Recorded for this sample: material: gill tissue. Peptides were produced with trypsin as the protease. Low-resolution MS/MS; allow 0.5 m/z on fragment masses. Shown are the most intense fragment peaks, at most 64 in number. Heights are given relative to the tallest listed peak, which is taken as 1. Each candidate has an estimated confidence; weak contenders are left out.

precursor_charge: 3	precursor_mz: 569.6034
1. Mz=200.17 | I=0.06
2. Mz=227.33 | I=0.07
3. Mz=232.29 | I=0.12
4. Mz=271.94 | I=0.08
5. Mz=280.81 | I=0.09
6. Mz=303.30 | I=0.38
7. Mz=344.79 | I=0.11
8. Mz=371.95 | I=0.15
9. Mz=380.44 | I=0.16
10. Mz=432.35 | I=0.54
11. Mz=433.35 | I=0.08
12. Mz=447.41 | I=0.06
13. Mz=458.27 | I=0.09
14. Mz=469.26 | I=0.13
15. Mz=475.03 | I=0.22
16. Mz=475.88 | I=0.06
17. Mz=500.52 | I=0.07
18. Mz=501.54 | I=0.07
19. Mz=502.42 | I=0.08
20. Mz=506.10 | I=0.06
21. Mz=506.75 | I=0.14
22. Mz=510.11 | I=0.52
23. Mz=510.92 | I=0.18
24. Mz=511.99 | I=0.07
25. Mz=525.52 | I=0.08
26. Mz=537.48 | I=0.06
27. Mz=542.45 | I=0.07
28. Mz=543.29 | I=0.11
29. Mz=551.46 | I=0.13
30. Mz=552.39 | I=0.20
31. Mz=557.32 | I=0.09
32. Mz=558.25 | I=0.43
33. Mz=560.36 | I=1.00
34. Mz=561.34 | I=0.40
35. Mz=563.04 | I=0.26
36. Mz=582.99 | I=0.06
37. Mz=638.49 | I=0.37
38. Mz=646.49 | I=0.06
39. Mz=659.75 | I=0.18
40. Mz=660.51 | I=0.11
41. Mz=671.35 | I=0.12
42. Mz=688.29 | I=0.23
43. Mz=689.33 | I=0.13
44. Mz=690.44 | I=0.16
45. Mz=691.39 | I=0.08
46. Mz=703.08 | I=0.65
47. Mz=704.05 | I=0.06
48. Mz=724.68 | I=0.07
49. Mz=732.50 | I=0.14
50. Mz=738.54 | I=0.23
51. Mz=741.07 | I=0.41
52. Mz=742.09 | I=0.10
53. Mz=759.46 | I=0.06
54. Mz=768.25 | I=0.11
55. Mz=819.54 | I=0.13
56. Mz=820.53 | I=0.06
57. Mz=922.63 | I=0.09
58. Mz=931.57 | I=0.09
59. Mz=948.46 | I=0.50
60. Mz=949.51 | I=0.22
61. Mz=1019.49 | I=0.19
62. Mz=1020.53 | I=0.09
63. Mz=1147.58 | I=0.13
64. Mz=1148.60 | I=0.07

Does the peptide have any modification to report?
Nope.

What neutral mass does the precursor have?
The value is 1705.788 Da, the product of (m/z − 1.00728) and 3.

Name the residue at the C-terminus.
Residue: arginine (R).

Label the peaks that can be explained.
232.29 y2+, 303.30 y3+, 432.35 y4+, 560.36 y5+, 280.81 y5++, 688.29 y6+, 344.79 y6++, 759.46 y7+, 380.44 y7++, 741.07 y13++, 227.33 b2+, 447.41 b4+, 690.44 b6+, 819.54 b7+, 948.46 b8+, 475.03 b8++, 1019.49 b9+, 510.11 b9++, 1147.58 b10+, 638.49 b11++, 703.08 b12++, 738.54 b13++, 542.45 y5-H2O+, 671.35 y6-NH3+, 500.52 y9-H2O++, 501.54 b9-H2O++, 543.29 y5-NH3+ or b5-H2O+, 433.35 y4+ iso1, 689.33 y6+ iso1, 691.39 b6+ iso1, 820.53 b7+ iso1, 949.51 b8+ iso1, 1020.53 b9+ iso1, 1148.60 b10+ iso1

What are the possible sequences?
LIGYNEEEAQQEAGR, 99%

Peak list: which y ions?
y2, y3, y4, y5, y6, y7 and y13.

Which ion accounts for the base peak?
m/z 560.36 is y5+: the last 5 residues (QEAGR), charge 1+.

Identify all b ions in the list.
b2, b4, b6, b7, b8, b9, b10, b11, b12 and b13.

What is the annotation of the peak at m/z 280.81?
m/z 280.81 represents y5++, namely the last 5 residues (QEAGR), charge 2+.